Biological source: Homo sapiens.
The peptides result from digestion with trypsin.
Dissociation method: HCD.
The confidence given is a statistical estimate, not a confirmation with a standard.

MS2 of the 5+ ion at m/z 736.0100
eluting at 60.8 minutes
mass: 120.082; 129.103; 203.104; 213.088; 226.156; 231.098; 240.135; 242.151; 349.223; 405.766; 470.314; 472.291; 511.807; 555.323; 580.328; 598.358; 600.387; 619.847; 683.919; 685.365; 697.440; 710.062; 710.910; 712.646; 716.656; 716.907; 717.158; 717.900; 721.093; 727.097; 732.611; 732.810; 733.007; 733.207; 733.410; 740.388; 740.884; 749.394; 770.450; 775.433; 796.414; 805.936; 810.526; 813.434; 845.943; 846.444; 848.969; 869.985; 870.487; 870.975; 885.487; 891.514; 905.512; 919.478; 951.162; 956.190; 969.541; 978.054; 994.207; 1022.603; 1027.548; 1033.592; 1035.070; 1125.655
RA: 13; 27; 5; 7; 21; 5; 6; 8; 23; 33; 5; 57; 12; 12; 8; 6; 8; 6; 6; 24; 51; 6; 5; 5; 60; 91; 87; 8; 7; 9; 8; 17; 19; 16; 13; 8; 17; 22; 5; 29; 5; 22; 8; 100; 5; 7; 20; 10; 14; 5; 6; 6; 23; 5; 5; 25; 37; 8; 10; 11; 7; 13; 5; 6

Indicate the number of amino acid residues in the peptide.
A total of 31 residues.

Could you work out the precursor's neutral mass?
From (m/z − 1.00728) × 5 we get 3675.014 Da.

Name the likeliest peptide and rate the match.
RLSLPMDIRLPQEFLQKLQMESPDLPKPLSR
Reliability: 99%
Competing matches: nothing close

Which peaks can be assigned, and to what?
813.434 b7
472.291 y4
697.440 y6
969.541 b16^2
405.766 y7^2
775.433 b13^2
685.365 y12^2
349.223 y6^2
905.512 b15^2
749.394 y13^2
805.936 y14^2
226.156 int(PK)
848.969 b14^2
733.007 p-NH3^5 iso2
732.810 p-NH3^5 iso1
740.884 y13-NH3^2
733.207 p-NH3^5 iso3
870.487 y15^2 iso1
1033.592 b17^2
120.082 immonium F
511.807 y9^2
555.323 y10^2
1022.603 y9
869.985 y15^2
727.097 b18^3
242.151 int(LQ)
732.611 p-NH3^5
740.388 y13-H2O^2
600.387 y5
810.526 y7
580.328 y15^3
213.088 int(PD)
885.487 b22^3
619.847 y11^2
598.358 b10^2
710.910 b12^2
796.414 b7-NH3
470.314 b4

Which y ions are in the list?
y4, y5, y6, y7, y9, y10, y11, y12, y13, y14 and y15.

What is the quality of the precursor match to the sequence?
m/z calculated: 736.0074. Resulting error: +3.6 ppm.